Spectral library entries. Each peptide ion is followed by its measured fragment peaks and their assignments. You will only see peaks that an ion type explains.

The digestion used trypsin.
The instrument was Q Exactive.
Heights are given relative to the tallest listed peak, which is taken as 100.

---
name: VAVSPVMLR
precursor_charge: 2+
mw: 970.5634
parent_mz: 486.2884
mz: [143.117,159.112,169.133,171.113,175.118,185.091,187.107,197.128,258.143,270.181,284.159,328.168,402.215,419.241,518.311,598.335,615.364,702.395,801.462,872.500]
intensity: [53.7,11.3,12.6,85.4,28.6,6.5,14.1,19.5,5.5,6.8,7.5,4.6,7.6,14.3,15.8,6.7,100.0,81.8,65.4,33.8]
label: ["a2","int VS-CO","int PV-CO","b2","y1","int SP","int VS","int PV","int AVS","b3","int VSP","int PVM","y3-NH3","y3","y4","y5-NH3","y5","y6","y7","y8"]
Confidence: secure

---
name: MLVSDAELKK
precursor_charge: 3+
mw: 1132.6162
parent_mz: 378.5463
mz: [84.082,86.097,102.055,104.053,129.103,130.087,147.113,159.113,185.165,187.108,201.087,203.067,213.160,215.139,217.137,242.187,243.134,245.132,274.104,275.208,316.114,388.293,403.147,517.334,588.373,703.399,772.421,790.432,889.507]
intensity: [12.1,90.5,6.9,57.1,34.7,4.8,7.9,9.8,32.8,5.2,6.0,5.7,6.1,13.3,64.0,11.3,6.2,11.8,6.8,17.4,7.8,18.6,21.3,10.1,24.7,20.8,4.0,100.0,9.6]
label: ["imm. K-NH3","imm. L/I","imm. E","imm. M","y1-H2O","y1-NH3","y1","int VS-CO","int LV-CO","int VS","int AE","int SD","int LV","int EL-CO","a2","int LK","int EL","b2","int SDA","y2","int DAE","y3","int SDAE","y4","y5","y6","y7-H2O","y7","y8"]
Confidence: secure

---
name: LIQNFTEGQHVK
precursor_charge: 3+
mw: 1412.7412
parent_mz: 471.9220
mz: [101.071,102.056,110.072,120.081,129.103,130.087,147.113,199.181,209.140,227.175,237.135,243.109,246.182,323.145,383.240,568.319,585.785,697.357,798.406,945.465]
intensity: [18.3,11.7,48.1,100.0,20.9,17.2,23.4,75.0,7.3,7.1,15.9,12.7,7.6,13.0,15.7,20.0,12.1,24.1,33.0,16.6]
label: ["imm. Q","imm. E","imm. H","imm. F","y1-H2O","y1-NH3","y1","a2","int HV-CO","b2","int HV","int QN","y2","int GQH","y3","y5","y10-NH3++","y6","y7","y8"]
Confidence: secure

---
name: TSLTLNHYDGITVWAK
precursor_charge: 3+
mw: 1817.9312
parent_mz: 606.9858
mz: [110.072,129.103,130.087,136.076,147.113,159.092,161.092,171.077,187.145,189.087,200.139,201.123,215.140,218.150,252.110,284.161,302.172,404.230,415.174,604.342,774.448,889.478,1052.535,1189.591,1517.768]
intensity: [67.3,53.4,25.3,13.4,44.6,100.0,81.3,11.8,18.7,45.8,8.6,14.6,15.0,45.0,16.4,17.5,5.4,56.2,5.5,12.6,9.0,8.2,16.1,26.3,10.2]
label: ["imm. H","y1-H2O","y1-NH3","imm. Y","y1","imm. W","a2","b2-H2O","int LT-CO","b2","y2-H2O","y2-NH3","int LT","y2","int NH","b3-H2O","b3","y3","int NHY","y5","y7","y8","y9","y10","y13"]
Confidence: secure